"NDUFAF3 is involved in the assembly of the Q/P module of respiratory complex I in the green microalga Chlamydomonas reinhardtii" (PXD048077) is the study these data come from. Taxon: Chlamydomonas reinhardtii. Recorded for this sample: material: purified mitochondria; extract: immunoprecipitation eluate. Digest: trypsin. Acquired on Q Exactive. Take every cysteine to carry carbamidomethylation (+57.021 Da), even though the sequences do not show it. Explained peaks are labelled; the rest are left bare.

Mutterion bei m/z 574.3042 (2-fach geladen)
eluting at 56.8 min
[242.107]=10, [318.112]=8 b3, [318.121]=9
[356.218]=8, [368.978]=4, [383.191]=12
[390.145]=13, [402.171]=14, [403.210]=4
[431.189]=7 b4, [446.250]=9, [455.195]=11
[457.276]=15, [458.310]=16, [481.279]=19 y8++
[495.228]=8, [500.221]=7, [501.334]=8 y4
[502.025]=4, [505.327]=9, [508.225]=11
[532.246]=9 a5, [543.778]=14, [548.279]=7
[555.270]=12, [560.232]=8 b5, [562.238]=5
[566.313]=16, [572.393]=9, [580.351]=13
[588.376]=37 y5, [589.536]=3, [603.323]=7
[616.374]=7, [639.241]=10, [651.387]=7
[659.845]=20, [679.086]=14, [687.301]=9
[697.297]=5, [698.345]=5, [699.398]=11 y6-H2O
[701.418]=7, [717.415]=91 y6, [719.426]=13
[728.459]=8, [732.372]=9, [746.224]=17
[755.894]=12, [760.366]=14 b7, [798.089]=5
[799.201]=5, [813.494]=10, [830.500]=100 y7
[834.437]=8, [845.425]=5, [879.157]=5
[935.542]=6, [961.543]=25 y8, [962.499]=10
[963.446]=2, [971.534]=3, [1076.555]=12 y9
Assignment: ADMLESLIQK
Probability: 0.99
Runners-up: n/a
Modifications: none | Elemental formula: C49H86N12O17S | Theoretical neutral mass: 1146.5955 Da | Precursor error: -1.4 ppm | Bond coverage: 7 of 9 | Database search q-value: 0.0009 | Protein match: Thioredoxin o (TRXo, Q84XS0) | Location: 138-147 | Organism: Chlamydomonas reinhardtii | Measured neutral mass: 1146.594 Da